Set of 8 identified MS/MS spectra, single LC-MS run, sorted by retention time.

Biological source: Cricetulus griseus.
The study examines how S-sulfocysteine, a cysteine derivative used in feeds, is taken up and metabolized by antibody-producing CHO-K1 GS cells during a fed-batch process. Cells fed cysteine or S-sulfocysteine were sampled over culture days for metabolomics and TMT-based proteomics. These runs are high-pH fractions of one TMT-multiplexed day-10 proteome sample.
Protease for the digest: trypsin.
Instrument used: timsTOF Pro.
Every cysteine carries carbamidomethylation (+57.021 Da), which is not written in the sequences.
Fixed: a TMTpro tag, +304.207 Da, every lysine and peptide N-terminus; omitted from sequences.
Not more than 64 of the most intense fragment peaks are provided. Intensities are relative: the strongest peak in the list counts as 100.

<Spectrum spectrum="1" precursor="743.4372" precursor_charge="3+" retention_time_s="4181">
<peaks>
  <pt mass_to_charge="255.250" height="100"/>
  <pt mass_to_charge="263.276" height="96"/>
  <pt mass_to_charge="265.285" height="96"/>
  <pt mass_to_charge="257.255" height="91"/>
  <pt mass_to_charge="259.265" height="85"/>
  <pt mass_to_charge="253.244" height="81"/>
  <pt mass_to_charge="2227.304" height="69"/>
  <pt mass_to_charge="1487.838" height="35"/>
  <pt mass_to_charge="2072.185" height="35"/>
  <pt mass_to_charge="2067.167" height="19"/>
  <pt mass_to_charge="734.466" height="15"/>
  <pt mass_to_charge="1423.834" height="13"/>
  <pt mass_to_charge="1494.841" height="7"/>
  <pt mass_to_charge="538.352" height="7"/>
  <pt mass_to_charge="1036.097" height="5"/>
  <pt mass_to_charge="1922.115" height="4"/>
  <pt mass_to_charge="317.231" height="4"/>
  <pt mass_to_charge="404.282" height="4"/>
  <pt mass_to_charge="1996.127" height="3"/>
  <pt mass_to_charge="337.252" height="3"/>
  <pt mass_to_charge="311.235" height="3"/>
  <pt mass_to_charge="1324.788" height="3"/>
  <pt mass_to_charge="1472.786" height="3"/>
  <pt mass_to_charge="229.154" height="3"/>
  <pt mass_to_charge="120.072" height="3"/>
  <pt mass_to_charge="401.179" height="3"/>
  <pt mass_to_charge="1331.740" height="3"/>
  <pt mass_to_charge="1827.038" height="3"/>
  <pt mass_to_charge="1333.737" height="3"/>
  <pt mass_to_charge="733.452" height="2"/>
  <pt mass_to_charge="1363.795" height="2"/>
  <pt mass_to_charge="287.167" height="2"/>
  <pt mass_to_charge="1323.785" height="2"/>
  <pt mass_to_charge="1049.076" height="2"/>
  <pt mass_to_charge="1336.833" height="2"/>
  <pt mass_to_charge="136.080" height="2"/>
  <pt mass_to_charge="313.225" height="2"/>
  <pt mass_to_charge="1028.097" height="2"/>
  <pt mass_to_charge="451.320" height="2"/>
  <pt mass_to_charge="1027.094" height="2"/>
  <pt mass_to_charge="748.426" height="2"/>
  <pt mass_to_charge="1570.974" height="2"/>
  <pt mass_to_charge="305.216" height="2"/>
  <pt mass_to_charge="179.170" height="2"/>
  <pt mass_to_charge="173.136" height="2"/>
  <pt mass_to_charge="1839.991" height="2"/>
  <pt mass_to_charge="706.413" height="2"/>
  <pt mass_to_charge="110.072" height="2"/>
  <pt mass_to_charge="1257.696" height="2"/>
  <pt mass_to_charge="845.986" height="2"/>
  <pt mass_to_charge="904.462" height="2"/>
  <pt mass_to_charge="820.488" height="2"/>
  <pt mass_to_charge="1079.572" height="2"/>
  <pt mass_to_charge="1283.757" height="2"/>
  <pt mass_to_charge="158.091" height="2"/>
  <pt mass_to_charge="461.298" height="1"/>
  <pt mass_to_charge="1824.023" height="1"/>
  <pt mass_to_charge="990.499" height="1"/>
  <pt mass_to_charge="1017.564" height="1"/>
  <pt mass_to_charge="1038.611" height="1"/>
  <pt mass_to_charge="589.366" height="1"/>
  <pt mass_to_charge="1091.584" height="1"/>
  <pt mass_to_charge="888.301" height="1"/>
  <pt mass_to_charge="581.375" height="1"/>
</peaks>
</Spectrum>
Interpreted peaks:
- y1, 451.32
- y2, 538.35
- y4, 734.47
- y10++, 820.49
- b1, 404.28
- b2, 461.30
- b3, 589.37
- b6, 904.46
- b9, 1494.84
- b11++, 845.99
- whole tag, 305.22
Proposed sequence: VGQAEDSAKPVSK 90%
PTMs: only the fixed ones
Formula: C79[13C]21H169N19[15N]6O30
Calculated mass: 2227.2994 Da
Explained intensity: 5%
Bonds covered: 7 of 12

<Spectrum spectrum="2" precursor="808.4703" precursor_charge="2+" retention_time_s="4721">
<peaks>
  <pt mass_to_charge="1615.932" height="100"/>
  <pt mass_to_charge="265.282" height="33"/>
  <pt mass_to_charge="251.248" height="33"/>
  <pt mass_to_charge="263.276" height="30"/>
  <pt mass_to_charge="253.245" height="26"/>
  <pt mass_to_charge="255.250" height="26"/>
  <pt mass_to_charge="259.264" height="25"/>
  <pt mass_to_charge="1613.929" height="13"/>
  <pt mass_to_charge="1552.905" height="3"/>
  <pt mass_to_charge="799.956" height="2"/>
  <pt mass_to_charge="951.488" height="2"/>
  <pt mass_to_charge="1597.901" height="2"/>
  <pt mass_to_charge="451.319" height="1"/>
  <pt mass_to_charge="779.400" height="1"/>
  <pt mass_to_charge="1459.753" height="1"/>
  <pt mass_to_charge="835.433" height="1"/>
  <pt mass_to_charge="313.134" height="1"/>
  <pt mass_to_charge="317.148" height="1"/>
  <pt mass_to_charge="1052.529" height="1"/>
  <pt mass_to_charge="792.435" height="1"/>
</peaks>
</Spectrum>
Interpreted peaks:
- y1, 451.32
- b4, 779.40
- b6, 951.49
- b7, 1052.53
- parent-NH3++, 799.96
- parent, 1615.93
Proposed sequence: TNQMTATIK 90%
PTMs: only the fixed ones
Formula: C57[13C]14H124N14[15N]4O21S
Calculated mass: 1614.9260 Da
Explained intensity: 35%
Bonds covered: 4 of 8

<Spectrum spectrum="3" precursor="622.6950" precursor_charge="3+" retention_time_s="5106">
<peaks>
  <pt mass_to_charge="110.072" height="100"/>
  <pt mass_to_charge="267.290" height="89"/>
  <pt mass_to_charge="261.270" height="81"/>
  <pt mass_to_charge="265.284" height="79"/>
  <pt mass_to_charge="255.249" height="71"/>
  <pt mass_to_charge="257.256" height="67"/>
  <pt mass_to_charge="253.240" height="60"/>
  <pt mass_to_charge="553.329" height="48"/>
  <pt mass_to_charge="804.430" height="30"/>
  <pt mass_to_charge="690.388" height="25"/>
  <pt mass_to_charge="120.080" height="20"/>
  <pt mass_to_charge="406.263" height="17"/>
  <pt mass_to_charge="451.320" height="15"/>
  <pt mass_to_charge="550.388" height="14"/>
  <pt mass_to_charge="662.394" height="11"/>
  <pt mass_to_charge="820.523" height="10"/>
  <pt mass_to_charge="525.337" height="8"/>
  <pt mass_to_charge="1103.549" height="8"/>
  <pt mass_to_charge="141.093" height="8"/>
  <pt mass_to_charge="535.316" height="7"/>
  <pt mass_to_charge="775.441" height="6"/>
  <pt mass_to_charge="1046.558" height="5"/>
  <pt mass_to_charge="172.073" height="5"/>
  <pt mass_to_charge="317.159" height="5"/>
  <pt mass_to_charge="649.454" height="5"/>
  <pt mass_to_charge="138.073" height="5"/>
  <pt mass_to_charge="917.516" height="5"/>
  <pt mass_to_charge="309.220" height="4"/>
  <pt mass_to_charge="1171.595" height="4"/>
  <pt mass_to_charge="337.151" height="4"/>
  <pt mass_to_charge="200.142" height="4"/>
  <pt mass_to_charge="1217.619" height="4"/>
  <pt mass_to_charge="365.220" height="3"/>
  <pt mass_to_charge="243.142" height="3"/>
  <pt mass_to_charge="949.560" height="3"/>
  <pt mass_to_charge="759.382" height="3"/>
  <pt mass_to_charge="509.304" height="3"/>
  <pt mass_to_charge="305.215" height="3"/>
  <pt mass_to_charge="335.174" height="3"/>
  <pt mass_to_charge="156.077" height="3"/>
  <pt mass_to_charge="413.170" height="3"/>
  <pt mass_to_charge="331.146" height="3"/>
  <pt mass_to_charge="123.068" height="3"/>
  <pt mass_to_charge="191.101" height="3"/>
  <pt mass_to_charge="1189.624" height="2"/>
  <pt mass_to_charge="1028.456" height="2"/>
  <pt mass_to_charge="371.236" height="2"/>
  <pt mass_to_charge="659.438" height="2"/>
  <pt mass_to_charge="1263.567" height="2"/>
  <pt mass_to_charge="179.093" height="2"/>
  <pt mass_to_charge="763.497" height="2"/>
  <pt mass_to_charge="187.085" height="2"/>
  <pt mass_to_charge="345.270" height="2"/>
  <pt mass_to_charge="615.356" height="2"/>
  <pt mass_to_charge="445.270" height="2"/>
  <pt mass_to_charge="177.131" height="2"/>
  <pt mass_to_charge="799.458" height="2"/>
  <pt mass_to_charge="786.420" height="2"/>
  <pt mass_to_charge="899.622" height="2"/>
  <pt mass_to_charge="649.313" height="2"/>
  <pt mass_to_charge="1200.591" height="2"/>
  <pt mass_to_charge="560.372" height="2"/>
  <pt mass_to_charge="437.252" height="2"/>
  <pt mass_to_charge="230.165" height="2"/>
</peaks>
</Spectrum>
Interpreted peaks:
- y1, 451.32
- y2, 550.39
- y3, 649.45
- y4, 763.50
- y5, 820.52
- y6, 949.56
- b1, 406.26
- b2, 553.33
- b3, 690.39
- b4, 804.43
- b5, 917.52
- b6, 1046.56
- b8, 1217.62
- b2-H2O, 535.32
- b4-H2O, 786.42
- b8-NH3, 1200.59
- a2, 525.34
- a3, 662.39
- a8, 1189.62
- imm H, 110.07
- imm F, 120.08
- whole tag, 305.22
Proposed sequence: TFHNLEGNVVK 99%
PTMs: only the fixed ones
Formula: C72[13C]14H138N18[15N]4O23
Calculated mass: 1865.0656 Da
Explained intensity: 38%
Bonds covered: 10 of 10

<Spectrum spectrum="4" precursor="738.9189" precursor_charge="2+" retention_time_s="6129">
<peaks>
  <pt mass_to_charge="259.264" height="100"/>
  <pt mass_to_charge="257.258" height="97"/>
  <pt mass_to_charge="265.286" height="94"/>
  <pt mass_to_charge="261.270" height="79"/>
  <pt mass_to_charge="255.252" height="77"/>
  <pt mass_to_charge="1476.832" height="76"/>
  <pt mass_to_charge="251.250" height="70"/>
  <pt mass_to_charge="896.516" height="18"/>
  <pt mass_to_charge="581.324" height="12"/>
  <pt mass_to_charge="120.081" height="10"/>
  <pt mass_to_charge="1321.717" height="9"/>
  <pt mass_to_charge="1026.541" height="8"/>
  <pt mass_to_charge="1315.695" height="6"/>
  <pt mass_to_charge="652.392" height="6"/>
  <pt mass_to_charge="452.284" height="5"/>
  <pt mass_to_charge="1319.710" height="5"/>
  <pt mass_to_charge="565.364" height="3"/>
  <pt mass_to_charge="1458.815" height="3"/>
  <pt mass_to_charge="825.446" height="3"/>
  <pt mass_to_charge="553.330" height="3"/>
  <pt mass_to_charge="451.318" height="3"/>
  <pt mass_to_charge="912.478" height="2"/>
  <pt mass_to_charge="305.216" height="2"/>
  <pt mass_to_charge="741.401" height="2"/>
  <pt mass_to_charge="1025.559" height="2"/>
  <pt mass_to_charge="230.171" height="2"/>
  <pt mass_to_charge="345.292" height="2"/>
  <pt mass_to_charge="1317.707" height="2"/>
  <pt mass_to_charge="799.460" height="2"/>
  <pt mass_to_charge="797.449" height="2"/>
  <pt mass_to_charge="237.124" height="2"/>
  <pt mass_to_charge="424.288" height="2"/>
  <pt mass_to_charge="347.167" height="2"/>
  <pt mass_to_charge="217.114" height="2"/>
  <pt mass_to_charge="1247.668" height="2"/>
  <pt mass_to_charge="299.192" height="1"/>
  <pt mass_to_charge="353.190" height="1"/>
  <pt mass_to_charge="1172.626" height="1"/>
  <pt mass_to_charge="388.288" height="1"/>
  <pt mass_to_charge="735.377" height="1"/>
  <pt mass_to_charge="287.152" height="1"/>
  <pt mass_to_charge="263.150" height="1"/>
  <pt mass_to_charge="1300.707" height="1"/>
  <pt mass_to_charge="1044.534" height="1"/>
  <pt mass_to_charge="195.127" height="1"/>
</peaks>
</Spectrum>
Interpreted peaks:
- y1, 451.32
- y2, 565.36
- y3, 652.39
- y4, 799.46
- y5, 896.52
- y6, 1025.56
- b1, 452.28
- b2, 581.32
- b4, 825.45
- b5, 912.48
- a1, 424.29
- a2, 553.33
- a4, 797.45
- parent, 1476.83
- imm F, 120.08
- whole tag, 305.22
Proposed sequence: FEPFSNK 90%
PTMs: only the fixed ones
Formula: C57[13C]14H107N11[15N]4O18
Calculated mass: 1475.8270 Da
Explained intensity: 21%
Bonds covered: 6 of 6

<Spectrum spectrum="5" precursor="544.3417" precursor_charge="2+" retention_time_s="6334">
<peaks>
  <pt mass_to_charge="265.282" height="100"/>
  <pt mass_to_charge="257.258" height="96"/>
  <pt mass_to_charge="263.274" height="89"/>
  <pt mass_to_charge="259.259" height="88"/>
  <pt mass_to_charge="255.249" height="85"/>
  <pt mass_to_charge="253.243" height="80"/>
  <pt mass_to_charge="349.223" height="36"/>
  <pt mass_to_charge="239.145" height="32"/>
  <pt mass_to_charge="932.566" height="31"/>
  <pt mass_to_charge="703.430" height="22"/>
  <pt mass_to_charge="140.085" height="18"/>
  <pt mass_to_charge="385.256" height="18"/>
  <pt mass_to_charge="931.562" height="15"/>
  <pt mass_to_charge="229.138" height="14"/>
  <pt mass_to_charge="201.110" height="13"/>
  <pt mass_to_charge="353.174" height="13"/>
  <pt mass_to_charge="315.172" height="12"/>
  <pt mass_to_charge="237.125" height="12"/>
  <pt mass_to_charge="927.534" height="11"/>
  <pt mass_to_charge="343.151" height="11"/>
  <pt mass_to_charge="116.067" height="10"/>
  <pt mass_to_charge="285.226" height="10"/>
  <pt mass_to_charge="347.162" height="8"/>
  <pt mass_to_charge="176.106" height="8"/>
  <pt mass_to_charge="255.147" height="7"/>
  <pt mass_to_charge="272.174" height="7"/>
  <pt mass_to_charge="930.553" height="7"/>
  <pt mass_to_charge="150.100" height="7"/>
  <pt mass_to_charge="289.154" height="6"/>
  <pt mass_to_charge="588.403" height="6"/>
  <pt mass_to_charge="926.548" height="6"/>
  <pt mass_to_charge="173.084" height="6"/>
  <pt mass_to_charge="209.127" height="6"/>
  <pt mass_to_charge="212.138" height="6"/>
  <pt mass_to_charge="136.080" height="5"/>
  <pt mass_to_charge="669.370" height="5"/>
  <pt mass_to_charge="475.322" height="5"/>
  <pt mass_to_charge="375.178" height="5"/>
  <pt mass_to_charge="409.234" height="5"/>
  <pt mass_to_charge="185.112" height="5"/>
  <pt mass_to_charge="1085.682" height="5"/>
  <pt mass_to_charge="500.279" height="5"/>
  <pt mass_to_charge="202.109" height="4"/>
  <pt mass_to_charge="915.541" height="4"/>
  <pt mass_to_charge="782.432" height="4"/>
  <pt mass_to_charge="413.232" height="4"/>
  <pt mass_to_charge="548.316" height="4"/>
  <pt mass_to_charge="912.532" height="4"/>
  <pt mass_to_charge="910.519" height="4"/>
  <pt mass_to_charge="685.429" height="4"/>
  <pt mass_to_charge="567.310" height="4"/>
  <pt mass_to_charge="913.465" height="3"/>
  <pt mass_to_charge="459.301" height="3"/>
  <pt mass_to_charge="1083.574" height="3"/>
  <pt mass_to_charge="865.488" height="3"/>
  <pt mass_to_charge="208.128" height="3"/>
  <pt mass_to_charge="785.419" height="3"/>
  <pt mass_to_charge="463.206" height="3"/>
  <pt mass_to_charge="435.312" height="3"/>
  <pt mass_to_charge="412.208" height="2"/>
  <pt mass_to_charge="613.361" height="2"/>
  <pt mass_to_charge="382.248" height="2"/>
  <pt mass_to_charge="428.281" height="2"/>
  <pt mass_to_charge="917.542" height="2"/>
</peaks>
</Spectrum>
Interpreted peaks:
- y2, 272.17
- y3, 385.26
- y4, 500.28
- y5, 613.36
- b2, 475.32
- b3, 588.40
- b4, 703.43
- y2-NH3, 255.15
- b4-H2O, 685.43
Proposed sequence: GLLDLPR 90%
PTMs: only the fixed ones
Formula: C43[13C]7H87N11[15N]2O13
Calculated mass: 1086.6722 Da
Explained intensity: 8%
Bonds covered: 4 of 6

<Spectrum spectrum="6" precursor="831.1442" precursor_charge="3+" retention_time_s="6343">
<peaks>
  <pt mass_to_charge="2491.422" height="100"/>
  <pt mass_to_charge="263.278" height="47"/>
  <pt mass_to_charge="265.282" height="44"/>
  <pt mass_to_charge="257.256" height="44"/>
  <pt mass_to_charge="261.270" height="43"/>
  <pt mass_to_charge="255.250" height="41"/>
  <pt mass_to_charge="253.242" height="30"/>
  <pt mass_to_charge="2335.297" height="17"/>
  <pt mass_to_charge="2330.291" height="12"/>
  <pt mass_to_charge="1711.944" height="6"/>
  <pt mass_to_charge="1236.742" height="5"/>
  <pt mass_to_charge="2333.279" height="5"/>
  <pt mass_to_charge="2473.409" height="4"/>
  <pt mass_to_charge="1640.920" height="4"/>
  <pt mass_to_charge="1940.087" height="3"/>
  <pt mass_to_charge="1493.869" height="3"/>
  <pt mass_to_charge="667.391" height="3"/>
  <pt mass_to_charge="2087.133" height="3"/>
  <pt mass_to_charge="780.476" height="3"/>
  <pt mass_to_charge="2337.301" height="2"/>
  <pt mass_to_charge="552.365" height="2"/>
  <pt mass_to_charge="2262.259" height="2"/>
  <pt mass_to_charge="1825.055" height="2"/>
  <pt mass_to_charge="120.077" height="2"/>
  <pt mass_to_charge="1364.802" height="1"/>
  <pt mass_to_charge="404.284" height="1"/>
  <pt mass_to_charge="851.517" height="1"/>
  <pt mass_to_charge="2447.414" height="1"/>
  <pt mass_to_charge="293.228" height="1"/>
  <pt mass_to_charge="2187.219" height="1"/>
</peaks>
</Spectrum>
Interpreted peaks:
- y2, 552.37
- y3, 667.39
- y4, 780.48
- y5, 851.52
- b1, 404.28
- b6, 1236.74
- b7, 1364.80
- b8, 1493.87
- b9, 1640.92
- b10, 1711.94
- b11, 1825.06
- b12, 1940.09
- parent, 2491.42
Proposed sequence: VEVGKDQEFAIDTK 90%
PTMs: only the fixed ones
Formula: C93[13C]21H186N20[15N]6O34
Calculated mass: 2490.4151 Da
Explained intensity: 31%
Bonds covered: 8 of 13

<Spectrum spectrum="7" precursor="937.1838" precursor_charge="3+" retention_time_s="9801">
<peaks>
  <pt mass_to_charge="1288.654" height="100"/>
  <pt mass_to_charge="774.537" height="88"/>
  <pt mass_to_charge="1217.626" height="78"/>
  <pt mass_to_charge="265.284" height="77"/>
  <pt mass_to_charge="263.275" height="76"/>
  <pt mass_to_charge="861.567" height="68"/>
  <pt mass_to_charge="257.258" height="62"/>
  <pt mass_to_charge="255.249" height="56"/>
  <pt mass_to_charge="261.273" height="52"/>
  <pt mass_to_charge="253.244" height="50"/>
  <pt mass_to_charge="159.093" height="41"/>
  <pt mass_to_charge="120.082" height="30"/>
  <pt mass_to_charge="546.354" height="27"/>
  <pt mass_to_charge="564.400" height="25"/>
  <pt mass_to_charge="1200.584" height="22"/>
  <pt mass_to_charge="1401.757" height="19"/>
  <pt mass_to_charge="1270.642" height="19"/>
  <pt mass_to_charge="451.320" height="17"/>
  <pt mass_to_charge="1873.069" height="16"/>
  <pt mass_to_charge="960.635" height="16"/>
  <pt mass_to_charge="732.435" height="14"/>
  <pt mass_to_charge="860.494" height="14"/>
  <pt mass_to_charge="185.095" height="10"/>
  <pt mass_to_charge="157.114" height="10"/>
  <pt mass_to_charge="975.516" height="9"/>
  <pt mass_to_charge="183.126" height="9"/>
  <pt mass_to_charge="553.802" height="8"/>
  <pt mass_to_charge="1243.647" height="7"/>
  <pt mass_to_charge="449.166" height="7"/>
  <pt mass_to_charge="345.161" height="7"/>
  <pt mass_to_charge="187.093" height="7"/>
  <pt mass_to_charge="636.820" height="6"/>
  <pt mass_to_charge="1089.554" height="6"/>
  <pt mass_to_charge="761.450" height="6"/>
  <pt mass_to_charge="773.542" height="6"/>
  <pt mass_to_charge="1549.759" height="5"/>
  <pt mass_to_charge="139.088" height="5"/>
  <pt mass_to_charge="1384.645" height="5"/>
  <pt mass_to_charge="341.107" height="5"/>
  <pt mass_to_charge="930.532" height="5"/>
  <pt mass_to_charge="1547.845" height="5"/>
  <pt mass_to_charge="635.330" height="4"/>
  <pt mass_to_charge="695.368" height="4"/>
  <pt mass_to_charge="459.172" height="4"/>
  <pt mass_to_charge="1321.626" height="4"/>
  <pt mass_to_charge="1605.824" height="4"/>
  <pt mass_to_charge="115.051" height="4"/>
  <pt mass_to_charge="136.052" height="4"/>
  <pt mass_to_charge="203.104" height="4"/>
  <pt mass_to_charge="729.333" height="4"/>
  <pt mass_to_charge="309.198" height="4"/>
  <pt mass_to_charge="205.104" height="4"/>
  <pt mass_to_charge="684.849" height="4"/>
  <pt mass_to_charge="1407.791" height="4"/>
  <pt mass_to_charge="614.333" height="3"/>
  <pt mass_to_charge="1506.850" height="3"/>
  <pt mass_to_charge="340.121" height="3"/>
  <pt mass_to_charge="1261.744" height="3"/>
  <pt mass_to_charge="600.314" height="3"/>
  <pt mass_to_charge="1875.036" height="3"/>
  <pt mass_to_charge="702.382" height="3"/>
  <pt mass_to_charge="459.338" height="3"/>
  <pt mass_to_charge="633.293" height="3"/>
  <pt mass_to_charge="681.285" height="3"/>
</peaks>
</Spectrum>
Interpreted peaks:
- y1, 451.32
- y2, 564.40
- y4, 774.54
- y5, 861.57
- y6, 960.64
- y9, 1261.74
- y11++, 761.45
- b2, 546.35
- b3, 732.44
- b4, 860.49
- b5, 975.52
- b6, 1089.55
- b7, 1217.63
- b8, 1288.65
- b9, 1401.76
- b11, 1605.82
- b7-NH3, 1200.58
- b8-H2O, 1270.64
- int. FGDE, 449.17
- imm F, 120.08
- imm W, 159.09
Proposed sequence: QIWQDNQALFGDEVSPLLK 99%
PTMs: only the fixed ones
Formula: C116[13C]14H203N27[15N]4O37
Calculated mass: 2808.5307 Da
Explained intensity: 52%
Bonds covered: 15 of 18

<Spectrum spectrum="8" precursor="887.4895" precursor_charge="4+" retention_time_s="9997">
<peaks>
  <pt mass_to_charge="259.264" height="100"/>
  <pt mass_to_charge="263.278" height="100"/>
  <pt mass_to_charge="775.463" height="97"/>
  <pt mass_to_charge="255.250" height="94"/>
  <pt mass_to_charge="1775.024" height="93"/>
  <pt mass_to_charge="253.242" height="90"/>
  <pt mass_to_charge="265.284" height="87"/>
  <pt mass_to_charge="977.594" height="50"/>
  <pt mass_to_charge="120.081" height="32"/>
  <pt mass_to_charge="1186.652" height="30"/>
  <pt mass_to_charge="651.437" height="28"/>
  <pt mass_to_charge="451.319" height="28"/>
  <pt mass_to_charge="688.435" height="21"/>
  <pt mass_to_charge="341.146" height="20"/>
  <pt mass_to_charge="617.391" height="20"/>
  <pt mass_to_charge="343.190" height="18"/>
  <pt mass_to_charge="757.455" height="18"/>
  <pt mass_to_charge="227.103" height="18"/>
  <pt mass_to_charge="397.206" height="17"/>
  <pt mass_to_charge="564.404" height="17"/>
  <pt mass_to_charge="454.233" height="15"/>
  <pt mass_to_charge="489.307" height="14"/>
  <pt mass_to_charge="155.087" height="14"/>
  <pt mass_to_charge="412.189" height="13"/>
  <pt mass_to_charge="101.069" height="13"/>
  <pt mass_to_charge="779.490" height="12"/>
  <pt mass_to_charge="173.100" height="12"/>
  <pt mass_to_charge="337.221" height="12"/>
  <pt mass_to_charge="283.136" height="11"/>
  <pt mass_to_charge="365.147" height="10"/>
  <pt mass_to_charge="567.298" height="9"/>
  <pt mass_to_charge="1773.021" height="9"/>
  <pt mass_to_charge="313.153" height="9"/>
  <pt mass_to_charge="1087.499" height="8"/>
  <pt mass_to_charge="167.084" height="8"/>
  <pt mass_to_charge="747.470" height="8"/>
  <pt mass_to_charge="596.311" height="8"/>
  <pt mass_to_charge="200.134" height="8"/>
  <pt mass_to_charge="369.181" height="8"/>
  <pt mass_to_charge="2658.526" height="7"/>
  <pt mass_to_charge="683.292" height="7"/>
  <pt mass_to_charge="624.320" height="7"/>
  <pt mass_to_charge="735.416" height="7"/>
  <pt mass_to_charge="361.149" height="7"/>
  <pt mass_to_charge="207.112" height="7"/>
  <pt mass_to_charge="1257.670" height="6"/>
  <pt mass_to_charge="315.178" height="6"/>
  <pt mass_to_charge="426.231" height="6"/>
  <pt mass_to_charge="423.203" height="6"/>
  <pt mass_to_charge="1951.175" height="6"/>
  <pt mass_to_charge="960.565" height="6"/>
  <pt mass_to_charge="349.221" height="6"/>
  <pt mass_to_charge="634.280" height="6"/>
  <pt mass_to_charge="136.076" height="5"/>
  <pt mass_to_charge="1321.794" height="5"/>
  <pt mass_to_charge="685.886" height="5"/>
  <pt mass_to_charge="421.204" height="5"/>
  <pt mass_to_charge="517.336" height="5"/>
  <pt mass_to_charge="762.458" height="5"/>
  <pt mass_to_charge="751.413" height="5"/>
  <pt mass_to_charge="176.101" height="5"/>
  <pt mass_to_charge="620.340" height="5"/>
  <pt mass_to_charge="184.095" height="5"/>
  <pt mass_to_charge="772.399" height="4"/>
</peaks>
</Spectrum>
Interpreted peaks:
- y1, 451.32
- y2, 564.40
- y3, 651.44
- y4, 779.49
- y6, 977.59
- y6++, 489.31
- b3, 617.39
- b4, 688.44
- b5, 775.46
- b9, 1186.65
- b10, 1257.67
- y4-NH3, 762.46
- y6-NH3, 960.57
- b5-H2O, 757.46
- a5, 747.47
- int. ASPG, 313.15
- int. PEN, 341.15
- int. LPEN, 454.23
- imm F, 120.08
Proposed sequence: ALQASPGQEALPENLLGSFNDLPTQSIK 90%
PTMs: only the fixed ones
Formula: C145[13C]14H258N36[15N]4O50
Calculated mass: 3545.9227 Da
Explained intensity: 33%
Bonds covered: 10 of 27
Protein match: DNA excision repair protein ERCC-6-like (Ercc6l, G3I0H1)